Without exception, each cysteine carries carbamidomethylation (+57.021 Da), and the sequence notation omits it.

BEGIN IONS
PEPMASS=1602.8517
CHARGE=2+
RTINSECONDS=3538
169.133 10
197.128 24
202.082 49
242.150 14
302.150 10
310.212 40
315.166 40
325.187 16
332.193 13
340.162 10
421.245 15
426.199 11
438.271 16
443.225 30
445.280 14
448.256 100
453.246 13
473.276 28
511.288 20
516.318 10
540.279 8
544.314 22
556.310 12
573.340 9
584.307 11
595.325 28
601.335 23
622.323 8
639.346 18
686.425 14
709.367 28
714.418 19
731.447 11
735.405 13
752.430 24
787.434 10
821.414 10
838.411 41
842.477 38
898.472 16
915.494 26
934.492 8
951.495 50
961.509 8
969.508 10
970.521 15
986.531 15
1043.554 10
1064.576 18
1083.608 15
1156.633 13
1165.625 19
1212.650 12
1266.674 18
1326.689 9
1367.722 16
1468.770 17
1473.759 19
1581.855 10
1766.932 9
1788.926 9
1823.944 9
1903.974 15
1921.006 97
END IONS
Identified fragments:
ion	m/z
y4	448.26
y5 +F	595.33
y6 +N	709.37
y7 +E	838.41
y8 +I	951.50
y9 +I	1064.58
y10 +T	1165.63
y11 +T	1266.67
y12 +T	1367.72
y13 +T	1468.77
y14 +L	1581.86
y16 +GQ	1766.93
y17 +G	1823.94
y18 +P	1921.01
b2 +SN	202.08
b3 +L	315.17
b4 +Q	443.23
b5 +P	540.28
b6 +V	639.35
b7 +L	752.43
b8 +Y	915.49
b9 +A	986.53
b10 +G	1043.55
b11 +L	1156.63
y18-NH3	1903.97
b4-NH3	426.20
b6-NH3	622.32
b7-NH3	735.41
b8-NH3	898.47
b9-NH3	969.51
internal-PV-CO	169.13
internal-PV	197.13
internal-LQ	242.15
internal-FPG	302.15
internal-PVL	310.21
internal-QPV	325.19
internal-QPGG	340.16
internal-LQPV	438.27
internal-NLQP	453.25
internal-PVLY	473.28
internal-PVLYA	544.31
internal-PVLYAG	601.34
Peptide candidates:
1) SNLQPVLYAGLQPGGQLTTTTIIENFPGFK | firm
Chemical formula: C147H230N36O44
Calculated monoisotopic mass: 3203.6867 Da
Error: +0.7 ppm
Matched intensity: 77%
Bond coverage: 24 of 29
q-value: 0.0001
Precursor neutral mass: 3203.689 Da
Residues the ladder does not order: S1-N2, G15-Q16, P27-K30

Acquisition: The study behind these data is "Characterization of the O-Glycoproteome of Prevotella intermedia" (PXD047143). The sample analysed here came from Prevotella intermedia ATCC 25611 = DSM 20706. Sample conditions: strain: ATCC 25611. The digesting enzyme was trypsin. For these measurements the instrument was Orbitrap Fusion Lumos.